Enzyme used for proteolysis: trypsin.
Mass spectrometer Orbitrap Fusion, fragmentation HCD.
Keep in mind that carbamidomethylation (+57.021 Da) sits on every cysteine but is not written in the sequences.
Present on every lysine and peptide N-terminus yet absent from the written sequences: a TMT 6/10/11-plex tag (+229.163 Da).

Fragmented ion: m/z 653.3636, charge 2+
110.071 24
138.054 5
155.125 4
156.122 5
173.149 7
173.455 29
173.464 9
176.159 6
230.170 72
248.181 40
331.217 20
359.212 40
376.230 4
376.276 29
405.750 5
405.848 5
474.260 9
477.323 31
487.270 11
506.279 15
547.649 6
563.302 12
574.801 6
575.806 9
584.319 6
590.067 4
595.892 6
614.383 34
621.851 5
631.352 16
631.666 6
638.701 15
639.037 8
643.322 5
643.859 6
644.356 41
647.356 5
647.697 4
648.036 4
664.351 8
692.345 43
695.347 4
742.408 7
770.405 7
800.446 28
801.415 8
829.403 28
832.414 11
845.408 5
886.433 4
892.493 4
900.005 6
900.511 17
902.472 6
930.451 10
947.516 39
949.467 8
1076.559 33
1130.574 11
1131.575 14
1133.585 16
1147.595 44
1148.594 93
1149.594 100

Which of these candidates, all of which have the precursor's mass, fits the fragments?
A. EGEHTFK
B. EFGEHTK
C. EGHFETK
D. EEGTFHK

B, EFGEHTK. Matches (b and y ions) = 5 for A, 12 for B, 7 for C and 5 for D.

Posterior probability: 99%
Marked peaks: 110.071 is imm. H, 230.170 is whole tag, 331.217 is a1, 359.212 is b1, 376.276 is y1, 474.260 is y6^2+, 477.323 is y2, 506.279 is b2, 563.302 is b3, 614.383 is y3, 644.356 is precursor-H2O^2+, 664.351 is a4, 692.345 is b4, 800.446 is y5, 829.403 is b5, 930.451 is b6, 947.516 is y6